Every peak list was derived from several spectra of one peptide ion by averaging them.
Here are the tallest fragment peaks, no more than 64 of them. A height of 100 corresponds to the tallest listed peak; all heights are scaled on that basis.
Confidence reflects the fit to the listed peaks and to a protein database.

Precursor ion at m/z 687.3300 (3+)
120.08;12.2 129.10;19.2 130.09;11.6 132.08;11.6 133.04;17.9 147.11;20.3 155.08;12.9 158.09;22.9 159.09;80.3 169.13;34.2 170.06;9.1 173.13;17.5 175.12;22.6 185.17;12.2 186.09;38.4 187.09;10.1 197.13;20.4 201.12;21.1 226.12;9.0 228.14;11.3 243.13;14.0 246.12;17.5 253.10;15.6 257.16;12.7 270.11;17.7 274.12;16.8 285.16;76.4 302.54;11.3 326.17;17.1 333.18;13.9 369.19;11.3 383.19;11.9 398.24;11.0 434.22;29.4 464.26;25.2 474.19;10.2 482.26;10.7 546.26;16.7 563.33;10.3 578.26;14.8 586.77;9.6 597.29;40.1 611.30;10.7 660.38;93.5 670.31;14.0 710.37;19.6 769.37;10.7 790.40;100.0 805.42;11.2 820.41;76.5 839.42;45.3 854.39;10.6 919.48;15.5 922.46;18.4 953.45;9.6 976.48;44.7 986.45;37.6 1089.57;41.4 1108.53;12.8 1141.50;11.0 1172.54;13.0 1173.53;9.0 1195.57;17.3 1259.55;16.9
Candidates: {"ATDPS(+27.99)GIVENEVC(+57.02)PVFAAR": "85%"}
Modifications: formylation on S5 and carbamidomethylation on C13
Formula: C88H138N24O31S
Calculated mass: 2058.9681 Da
Share of listed intensity explained: 30%
Backbone bonds with an ion: 8 of 18
Marked peaks:
120.08;12.2 [imm(F)] 129.10;19.2 [none] 130.09;11.6 [none] 132.08;11.6 [none] 133.04;17.9 [imm(C(cam))] 147.11;20.3 [none] 155.08;12.9 [b2-H2O+] 158.09;22.9 [y1-NH3+] 159.09;80.3 [none] 169.13;34.2 [none] 170.06;9.1 [none] 173.13;17.5 [none] 175.12;22.6 [y1+] 185.17;12.2 [none] 186.09;38.4 [none] 187.09;10.1 [none] 197.13;20.4 [none] 201.12;21.1 [none] 226.12;9.0 [none] 228.14;11.3 [none] 243.13;14.0 [none] 246.12;17.5 [none] 253.10;15.6 [none] 257.16;12.7 [none] 270.11;17.7 [b3-H2O+] 274.12;16.8 [none] 285.16;76.4 [none] 302.54;11.3 [none] 326.17;17.1 [none] 333.18;13.9 [none] 369.19;11.3 [none] 383.19;11.9 [PS(+27.99)GI internal] 398.24;11.0 [none] 434.22;29.4 [none] 464.26;25.2 [y4+] 474.19;10.2 [none] 482.26;10.7 [PS(+27.99)GIV internal] 546.26;16.7 [none] 563.33;10.3 [y5+] 578.26;14.8 [none] 586.77;9.6 [none] 597.29;40.1 [none] 611.30;10.7 [PS(+27.99)GIVE internal] 660.38;93.5 [y6+] 670.31;14.0 [b7+] 710.37;19.6 [none] 769.37;10.7 [b8+] 790.40;100.0 [none] 805.42;11.2 [none] 820.41;76.5 [y7+] 839.42;45.3 [none] 854.39;10.6 [none] 919.48;15.5 [y8+] 922.46;18.4 [none] 953.45;9.6 [none] 976.48;44.7 [none] 986.45;37.6 [y18-NH3++] 1089.57;41.4 [none] 1108.53;12.8 [none] 1141.50;11.0 [b11+] 1172.54;13.0 [none] 1173.53;9.0 [none] 1195.57;17.3 [none] 1259.55;16.9 [none]

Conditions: The sample was obtained from Escherichia coli. Acquired with HCD fragmentation.